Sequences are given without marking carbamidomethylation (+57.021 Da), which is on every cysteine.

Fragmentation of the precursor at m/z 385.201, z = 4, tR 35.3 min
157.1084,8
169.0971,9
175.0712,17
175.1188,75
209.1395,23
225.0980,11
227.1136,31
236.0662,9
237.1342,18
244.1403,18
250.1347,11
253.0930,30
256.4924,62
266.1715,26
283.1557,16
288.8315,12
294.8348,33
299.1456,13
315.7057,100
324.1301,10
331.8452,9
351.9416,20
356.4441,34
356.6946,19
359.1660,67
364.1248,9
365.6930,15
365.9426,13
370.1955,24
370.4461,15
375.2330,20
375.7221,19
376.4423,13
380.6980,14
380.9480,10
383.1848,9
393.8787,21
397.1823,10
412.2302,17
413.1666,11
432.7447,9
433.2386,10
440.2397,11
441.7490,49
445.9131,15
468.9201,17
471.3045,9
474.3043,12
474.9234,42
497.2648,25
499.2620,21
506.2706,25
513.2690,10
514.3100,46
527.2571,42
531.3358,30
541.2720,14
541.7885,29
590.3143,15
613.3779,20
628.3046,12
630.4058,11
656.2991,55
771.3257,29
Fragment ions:
  157.1084 y1-H2O
  169.0971 int. PA
  175.0712 a2
  175.1188 y1
  209.1395 int. HV-CO
  225.0980 int. DH-CO
  237.1342 int. HV
  244.1403 int. SR
  253.0930 int. DH
  256.4924 y6+++
  266.1715 y4++
  294.8348 y7+++
  315.7057 y5++
  356.4441 y12++++
  356.6946 y12++++ 13C
  359.1660 b3
  375.2330 y6-H2O++
  375.7221 y6-NH3++
  380.6980 parent-H2O++++
  380.9480 parent-NH3++++
  393.8787 y10+++
  412.2302 int. SRPA
  413.1666 int. PAED
  432.7447 y7-H2O++
  433.2386 y7-NH3++
  441.7490 y7++
  445.9131 y11+++
  474.9234 y12+++
  497.2648 y8-H2O++
  499.2620 a5
  506.2706 y8++
  513.2690 parent+++
  514.3100 y4-NH3
  527.2571 b5
  531.3358 y4
  541.7885 y9++
  590.3143 y10++
  613.3779 y5-NH3
  628.3046 a6
  630.4058 y5
  656.2991 b6
  771.3257 b7
Top candidate: DSRPAEDHVSIRR
Match probability: 99%
Alternatives: -
Mods: none; Molecular formula: C62H104N24O22; Intensity explained: 79%; Backbone bonds with an ion: 10 of 12; Neutral mass: 1536.775 Da; Residues the ladder does not order: S10-R12

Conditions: Species listed for the study: Alteromonas macleodii and Ruegeria pomeroyi DSS-3. The sample: strain: DSS-3; material: cells; medium: glucose + acetate. The sample was digested using trypsin. For these measurements the instrument was Orbitrap Fusion.